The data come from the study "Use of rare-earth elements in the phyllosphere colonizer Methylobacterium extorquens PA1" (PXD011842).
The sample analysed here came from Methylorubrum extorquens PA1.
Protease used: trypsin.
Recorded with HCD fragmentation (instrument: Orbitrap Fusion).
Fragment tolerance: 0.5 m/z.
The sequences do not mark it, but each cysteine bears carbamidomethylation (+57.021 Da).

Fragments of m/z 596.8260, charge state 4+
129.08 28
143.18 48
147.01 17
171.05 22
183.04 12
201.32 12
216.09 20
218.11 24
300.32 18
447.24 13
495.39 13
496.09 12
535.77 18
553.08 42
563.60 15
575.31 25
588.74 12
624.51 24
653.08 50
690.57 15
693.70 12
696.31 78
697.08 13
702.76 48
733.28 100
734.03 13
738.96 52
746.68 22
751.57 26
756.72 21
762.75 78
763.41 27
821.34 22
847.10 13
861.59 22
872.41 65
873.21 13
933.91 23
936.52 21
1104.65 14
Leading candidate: VAQSQKPLEVSIDKDGNPFIAK, probability 99%
Modified residues: none; Molecular formula: C106H174N28O34; Calculated monoisotopic mass: 2383.2747 Da; Precursor error: +0.1 ppm; Intensity explained: 59%; Cleavages seen: 11 of 21; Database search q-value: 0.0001; Order taken from the database: V1-A2, S4-K6, P7-E9, S11-I12, D15-N17, P18-I20
Peak annotations:
129.08: y1-H2O
143.18: a2
147.01: y1
171.05: b2
218.11: y2
495.39: y9++
496.09: b5-H2O
553.08: y10++
575.31: y5
624.51: y17+++ or b6-H2O
653.08: y12++
696.31: y19+++
702.76: y13++
738.96: y20+++
762.75: b14++ or y21+++
861.59: y8
872.41: y16++
1104.65: y10